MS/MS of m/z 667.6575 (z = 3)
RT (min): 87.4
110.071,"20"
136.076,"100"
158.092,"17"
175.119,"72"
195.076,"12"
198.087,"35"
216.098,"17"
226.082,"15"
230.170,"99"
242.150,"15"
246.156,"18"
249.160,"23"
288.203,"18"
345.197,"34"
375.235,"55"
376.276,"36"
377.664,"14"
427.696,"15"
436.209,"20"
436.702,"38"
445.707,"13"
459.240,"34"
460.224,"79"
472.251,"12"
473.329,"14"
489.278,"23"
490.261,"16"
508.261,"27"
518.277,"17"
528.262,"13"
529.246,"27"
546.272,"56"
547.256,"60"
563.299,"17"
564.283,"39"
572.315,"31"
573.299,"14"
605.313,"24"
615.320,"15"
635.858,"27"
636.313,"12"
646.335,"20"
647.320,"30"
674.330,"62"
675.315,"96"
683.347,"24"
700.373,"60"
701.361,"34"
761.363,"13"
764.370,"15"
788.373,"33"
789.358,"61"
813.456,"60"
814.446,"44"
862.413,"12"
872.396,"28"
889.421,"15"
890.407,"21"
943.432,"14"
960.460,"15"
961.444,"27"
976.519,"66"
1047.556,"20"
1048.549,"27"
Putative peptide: (tmt)-DNSQN(deam)TAYLQM(ox)NSLR
Match confidence: speculative
Could also be: (tmt)-DN(deam)SQNTAYLQM(ox)NSLR (speculative); (tmt)-DNSENTAYLQM(ox)NSLR (speculative); (tmt)-DDSQNTAYLQM(ox)NSLR (speculative)
Measured neutral mass: 1999.951 Da
Fragment ions (best match): 136.076 Imm-Y, 158.092 y1-NH3, 175.119 y1, 230.170 intact tag, 288.203 y2, 345.197 b1, 375.235 y3, 459.240 b2, 472.251 y4-NH3, 489.278 y4, 518.277 a3, 528.262 b3-H2O, 529.246 b3-NH3, 546.272 b3, 572.315 y5-CH4SO, 636.313 y5, 646.335 a4, 674.330 b4, 700.373 y6-CH4SO, 761.363 a5, 764.370 y6, 789.358 b5, 813.456 y7-CH4SO, 862.413 a6, 872.396 b6-H2O, 890.407 b6, 943.432 b7-H2O, 961.444 b7, 976.519 y8-CH4SO, 1047.556 y9-CH4SO

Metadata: The sample was obtained from Sus scrofa domesticus. The peptides come from proteins digested with trypsin. Data were collected with HCD fragmentation on Orbitrap Fusion Lumos.